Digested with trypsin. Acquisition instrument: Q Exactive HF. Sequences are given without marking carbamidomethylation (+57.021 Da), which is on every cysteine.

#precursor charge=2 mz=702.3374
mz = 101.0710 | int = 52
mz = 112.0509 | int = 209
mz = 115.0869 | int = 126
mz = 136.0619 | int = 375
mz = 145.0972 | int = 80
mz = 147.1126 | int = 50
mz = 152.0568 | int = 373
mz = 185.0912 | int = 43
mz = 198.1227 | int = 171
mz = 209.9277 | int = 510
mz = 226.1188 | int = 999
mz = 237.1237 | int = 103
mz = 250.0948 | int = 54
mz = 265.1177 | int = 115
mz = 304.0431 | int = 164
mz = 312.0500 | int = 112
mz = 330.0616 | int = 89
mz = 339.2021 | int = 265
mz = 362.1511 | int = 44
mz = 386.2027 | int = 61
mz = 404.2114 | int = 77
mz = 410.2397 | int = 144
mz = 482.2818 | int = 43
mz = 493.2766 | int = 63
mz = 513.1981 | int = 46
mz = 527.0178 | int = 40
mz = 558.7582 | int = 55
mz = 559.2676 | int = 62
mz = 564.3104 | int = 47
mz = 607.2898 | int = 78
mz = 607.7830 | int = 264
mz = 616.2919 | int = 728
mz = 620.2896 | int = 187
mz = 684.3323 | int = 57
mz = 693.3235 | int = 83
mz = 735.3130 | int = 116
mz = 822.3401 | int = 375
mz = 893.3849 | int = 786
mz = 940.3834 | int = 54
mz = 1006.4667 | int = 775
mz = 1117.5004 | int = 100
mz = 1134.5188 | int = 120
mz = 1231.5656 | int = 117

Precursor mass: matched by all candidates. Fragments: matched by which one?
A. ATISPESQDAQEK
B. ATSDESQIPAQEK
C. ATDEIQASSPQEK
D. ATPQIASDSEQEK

The answer is D.

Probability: 99%
Assignments: y1+ (147.11) | y3+ (404.21) | y5+ (620.29) | y6+ (735.31) | y7+ (822.34) | y8+ (893.38) | y9+ (1006.47) | y10+ (1134.52) | y11+ (1231.57) | y11++ (616.29) | y3-H2O+ (386.20) | y10-NH3+ (1117.50) | y10-H2O++ (558.76) | y11-H2O++ (607.29) | y11-NH3++ (607.78) | b5-H2O+ (493.28) | b6-H2O+ (564.31) | a2+ (145.10) | parent-H2O++ (693.32) | internal PQ-CO (198.12) | internal PQ (226.12) | internal PQI (339.20) | internal PQIA (410.24) | imm. Q (101.07)